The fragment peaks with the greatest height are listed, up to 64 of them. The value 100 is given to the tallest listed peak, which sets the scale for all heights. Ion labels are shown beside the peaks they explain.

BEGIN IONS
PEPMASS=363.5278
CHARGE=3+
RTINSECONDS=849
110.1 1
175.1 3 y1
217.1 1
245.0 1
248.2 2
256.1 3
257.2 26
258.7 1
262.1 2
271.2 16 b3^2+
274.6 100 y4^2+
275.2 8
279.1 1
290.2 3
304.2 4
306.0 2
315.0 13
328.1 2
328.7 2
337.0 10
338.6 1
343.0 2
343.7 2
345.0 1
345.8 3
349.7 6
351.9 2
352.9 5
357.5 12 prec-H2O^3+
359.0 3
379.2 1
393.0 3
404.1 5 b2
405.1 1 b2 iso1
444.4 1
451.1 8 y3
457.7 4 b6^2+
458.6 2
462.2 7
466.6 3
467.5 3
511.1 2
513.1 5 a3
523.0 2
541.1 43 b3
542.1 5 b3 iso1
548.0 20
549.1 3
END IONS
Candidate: (tmt)-SSHPFER, 98%
Monoisotopic mass: 1087.5613 Da
Error: +0.2 ppm
Matched intensity: 56%
Bond coverage: 4 of 6
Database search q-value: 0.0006
Measured neutral mass: 1087.562 Da
Stretches of unproven order: S1-S2, F5-E6

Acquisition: The sample was taken from Mus musculus. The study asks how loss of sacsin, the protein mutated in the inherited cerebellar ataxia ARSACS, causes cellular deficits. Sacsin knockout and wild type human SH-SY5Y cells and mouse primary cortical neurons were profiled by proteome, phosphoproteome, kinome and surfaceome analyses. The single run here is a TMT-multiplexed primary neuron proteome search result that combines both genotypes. Proteolysis: trypsin. Ion dissociation was performed by CID. Fragments were measured at unit resolution, so match them within 0.5 m/z.